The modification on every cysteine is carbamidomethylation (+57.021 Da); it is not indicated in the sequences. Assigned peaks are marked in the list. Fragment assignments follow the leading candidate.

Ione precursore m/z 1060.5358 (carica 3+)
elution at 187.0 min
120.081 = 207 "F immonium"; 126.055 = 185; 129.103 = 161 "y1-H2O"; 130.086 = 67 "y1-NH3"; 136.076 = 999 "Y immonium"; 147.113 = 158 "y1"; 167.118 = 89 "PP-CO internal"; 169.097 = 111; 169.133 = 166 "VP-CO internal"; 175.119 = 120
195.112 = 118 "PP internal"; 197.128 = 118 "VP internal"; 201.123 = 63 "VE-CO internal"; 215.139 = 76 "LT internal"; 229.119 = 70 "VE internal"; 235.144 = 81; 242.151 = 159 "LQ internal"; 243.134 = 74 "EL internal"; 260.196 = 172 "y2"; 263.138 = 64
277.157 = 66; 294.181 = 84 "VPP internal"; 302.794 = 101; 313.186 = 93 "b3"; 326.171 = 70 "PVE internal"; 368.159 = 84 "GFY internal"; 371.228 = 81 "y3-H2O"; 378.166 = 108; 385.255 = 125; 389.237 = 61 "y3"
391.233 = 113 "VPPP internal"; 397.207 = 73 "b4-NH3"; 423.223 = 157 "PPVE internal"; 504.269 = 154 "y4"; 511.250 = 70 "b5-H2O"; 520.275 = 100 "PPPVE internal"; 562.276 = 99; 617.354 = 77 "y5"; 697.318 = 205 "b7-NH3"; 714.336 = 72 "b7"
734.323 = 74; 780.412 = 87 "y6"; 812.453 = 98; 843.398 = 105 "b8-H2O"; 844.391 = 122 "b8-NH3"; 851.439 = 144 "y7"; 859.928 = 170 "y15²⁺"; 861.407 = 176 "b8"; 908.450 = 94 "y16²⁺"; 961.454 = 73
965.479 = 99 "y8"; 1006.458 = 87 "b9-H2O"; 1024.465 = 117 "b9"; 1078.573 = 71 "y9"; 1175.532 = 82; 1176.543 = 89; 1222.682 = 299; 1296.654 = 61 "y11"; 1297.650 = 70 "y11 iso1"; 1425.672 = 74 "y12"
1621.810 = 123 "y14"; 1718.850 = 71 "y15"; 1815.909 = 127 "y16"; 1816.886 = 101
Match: QALTDQGFYLQVPPPVESMLNAYLDELK, very strong, 99%
PTMs: none; Chemical formula: C145H223N33O45S; Monoisotopic mass: 3178.5897 Da; Error: -1.3 ppm; Matched intensity: 76%; From protein: YcgL domain-containing protein PMI1171 (PMI1171, B4EVV8); Protein positions: 64-91; Taxon: Proteus mirabilis; Precursor neutral mass: 3178.586 Da; Order taken from the database: Q1-L3, T4-G7, L10-V12, P15-V16, S18-M19

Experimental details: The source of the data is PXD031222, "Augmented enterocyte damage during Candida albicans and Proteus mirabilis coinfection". The study's record names Candida albicans and Proteus mirabilis HI4320. Experimental condition: strain: HI4320; medium: KBM cell culture medium; treatment: none (unconditioned medium); time: 5 h. Protease used: trypsin. Recorded on Q Exactive HF.